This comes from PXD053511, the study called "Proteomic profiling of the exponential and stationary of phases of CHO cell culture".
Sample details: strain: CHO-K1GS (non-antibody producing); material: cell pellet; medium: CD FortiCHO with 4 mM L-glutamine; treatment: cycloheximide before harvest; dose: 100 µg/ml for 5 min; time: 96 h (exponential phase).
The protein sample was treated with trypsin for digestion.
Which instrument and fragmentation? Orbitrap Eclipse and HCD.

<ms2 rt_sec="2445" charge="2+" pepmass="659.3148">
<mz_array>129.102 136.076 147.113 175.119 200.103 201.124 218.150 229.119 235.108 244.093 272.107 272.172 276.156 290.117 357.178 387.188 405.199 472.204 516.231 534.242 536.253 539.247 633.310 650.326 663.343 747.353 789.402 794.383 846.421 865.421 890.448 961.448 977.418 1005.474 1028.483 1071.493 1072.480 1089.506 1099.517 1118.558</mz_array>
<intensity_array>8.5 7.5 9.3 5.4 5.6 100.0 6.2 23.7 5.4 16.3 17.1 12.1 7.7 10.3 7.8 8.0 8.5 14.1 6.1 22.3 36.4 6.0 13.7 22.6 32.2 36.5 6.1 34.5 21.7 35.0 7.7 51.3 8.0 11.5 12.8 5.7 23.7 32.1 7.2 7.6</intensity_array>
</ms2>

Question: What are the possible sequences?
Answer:
* DIQDVNVEEEK - very strong, 99%

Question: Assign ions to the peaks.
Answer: 129.102 y1-H2O, 147.113 y1, 201.124 a2, 229.119 b2, 244.093 int(QD), 276.156 y2, 357.178 b3, 387.188 y3-H2O, 405.199 y3, 472.204 b4, 516.231 y4-H2O, 534.242 y4, 536.253 y9-H2O^2+, 633.310 y5, 747.353 y6, 846.421 y7, 961.448 y8, 1071.493 y9-H2O, 1072.480 y9-NH3, 1089.506 y9
Further peaks fit a co-eluting peptide: MSAYAMGSSTVGR (2+), giving 175.119 y1, 290.117 b3, 663.343 y7, 794.383 y8, 865.421 y9, 1028.483 y10, 1099.517 y11